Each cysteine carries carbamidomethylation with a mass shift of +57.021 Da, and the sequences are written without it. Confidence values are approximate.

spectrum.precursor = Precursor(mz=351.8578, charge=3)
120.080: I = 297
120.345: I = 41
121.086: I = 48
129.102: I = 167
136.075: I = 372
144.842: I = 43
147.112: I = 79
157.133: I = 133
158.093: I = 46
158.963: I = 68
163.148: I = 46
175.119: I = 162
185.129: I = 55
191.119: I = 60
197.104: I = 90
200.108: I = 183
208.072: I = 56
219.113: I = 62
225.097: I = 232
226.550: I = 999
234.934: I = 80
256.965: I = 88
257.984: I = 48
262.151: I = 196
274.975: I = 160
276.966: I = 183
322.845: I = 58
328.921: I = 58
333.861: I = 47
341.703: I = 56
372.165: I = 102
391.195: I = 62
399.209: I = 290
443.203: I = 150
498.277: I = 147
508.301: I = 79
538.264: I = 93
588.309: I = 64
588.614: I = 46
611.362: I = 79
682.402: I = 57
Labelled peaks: 120.080 F immonium, 399.209 y3, 225.097 b2, 262.151 y2, 200.108 y3²⁺, 175.119 y1, 443.203 b4, 498.277 y4, 372.165 b3, 197.104 a2, 611.362 y5, 322.845 y8³⁺, 682.402 y6, 341.703 y6²⁺, 121.086 F immonium 13C, 158.093 y1-NH3
Best match: SHFALVHSR
Match confidence: secure, 99%
Formula: C47H72N16O12
Error: +0.0 ppm
Intensity explained: 41%
Backbone bonds with an ion: 8 of 8
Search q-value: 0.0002
Precursor neutral mass: 1052.552 Da

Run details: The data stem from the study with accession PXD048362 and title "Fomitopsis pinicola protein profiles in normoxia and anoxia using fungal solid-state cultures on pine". The sample comes from Fomitopsis pinicola. For digestion, trypsin was used. The instrument in this experiment was Orbitrap Exploris 480.